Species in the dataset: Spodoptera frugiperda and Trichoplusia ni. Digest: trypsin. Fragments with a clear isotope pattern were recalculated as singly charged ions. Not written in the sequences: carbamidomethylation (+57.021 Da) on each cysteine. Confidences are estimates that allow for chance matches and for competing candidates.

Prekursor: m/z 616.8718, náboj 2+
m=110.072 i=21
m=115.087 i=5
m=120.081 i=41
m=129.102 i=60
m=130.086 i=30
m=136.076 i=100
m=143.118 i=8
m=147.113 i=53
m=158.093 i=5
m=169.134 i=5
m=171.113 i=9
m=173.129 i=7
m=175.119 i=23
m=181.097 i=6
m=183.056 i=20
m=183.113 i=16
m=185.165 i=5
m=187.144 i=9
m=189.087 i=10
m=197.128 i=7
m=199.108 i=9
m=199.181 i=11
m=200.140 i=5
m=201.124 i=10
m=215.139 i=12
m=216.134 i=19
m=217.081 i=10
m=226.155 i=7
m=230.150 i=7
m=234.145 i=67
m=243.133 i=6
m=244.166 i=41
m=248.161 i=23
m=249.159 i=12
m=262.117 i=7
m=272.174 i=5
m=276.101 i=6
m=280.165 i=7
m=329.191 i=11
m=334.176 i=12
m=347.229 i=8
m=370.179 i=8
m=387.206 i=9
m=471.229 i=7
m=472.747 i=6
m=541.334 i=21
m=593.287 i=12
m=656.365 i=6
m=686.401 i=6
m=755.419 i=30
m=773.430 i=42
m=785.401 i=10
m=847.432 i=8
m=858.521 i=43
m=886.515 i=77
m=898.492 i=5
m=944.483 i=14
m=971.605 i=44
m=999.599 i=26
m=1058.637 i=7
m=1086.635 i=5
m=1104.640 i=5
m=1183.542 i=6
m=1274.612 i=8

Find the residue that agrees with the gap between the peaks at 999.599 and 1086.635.
Gap of 87.036 observed, consistent with residue mass 87.032 for serine (S).

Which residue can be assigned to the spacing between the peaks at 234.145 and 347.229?
The residue mass of leucine or isoleucine (L/I) is 113.084, which matches the gap of 113.084.

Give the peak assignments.
  120.081 Imm-F
  129.102 y1-H2O
  130.086 y1-NH3
  147.113 y1
  216.134 y2-H2O
  234.145 y2
  329.191 b3
  347.229 y3
  686.401 b6
  755.419 b7-H2O
  773.430 b7
  858.521 a8
  886.515 b8
  971.605 a9
  999.599 b9
  1058.637 a10
  1086.635 b10

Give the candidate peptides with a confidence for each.
ATRPFLSLISK
ID confidence: 99%

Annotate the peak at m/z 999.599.
The signal at m/z 999.599 corresponds to b9, namely the first 9 residues (ATRPFLSLI), charge 1+.

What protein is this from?
26S proteasome non-ATPase regulatory subunit 11 (LOC118269382, A0A2H1W556, Spodoptera frugiperda), residues 71 to 81; number of other genes with the same peptide: 1.

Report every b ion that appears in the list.
b3, b6, b7, b8, b9 and b10.

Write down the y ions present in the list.
y1, y2 and y3.